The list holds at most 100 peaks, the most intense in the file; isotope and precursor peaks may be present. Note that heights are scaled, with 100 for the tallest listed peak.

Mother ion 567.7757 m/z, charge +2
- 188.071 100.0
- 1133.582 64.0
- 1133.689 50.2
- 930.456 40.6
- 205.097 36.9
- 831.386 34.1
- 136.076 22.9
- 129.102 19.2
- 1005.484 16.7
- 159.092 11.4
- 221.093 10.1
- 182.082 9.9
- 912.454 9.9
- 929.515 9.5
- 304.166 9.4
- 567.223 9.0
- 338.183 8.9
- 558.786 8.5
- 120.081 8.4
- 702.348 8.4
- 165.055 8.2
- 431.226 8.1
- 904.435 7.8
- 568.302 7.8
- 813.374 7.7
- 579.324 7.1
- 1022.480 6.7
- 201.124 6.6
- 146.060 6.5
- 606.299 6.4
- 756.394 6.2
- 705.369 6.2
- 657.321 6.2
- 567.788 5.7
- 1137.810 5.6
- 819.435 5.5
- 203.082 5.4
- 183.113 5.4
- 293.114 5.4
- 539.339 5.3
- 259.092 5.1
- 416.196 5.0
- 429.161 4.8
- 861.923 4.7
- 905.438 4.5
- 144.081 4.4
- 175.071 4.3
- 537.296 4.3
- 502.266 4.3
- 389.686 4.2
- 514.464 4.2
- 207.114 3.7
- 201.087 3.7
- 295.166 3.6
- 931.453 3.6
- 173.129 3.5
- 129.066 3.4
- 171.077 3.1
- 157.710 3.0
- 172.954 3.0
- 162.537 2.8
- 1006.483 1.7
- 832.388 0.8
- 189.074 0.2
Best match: SSKQAAEEVW (confidence 99%)
Formula: C49H75N13O18
Bonds covered: 6 of 9
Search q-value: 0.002
Neutral mass: 1133.537 Da
Order taken from the database: K3-Q4, A6-E7
Identified fragments:
930.456	b9
205.097	y1
831.386	b8
159.092	Imm-W
304.166	y2
702.348	b7
431.226	b4
813.374	b8-H2O
416.196	b8^2
175.071	b2
502.266	b5
931.453	b9 13C
832.388	b8 13C

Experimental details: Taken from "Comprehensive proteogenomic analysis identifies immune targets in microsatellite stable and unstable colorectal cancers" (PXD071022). Sample: Homo sapiens. HLA class I immunopeptidomics of primary colorectal tumours was combined with matched RNA-seq. The aim was to find tumour-associated and aberrantly expressed tumour-specific antigens, and to test whether microsatellite-stable tumours are antigen poor compared with microsatellite-unstable ones. Each tumour gave one immunoprecipitation, injected twice. Sample details: material: primary tumor tissue (colon); clinical group: colorectal adenocarcinoma; extract: HLA class I peptides (W6/32 immunoprecipitation). These peptides were analyzed without prior protease digestion. Mass spectrometer: Orbitrap Ascend.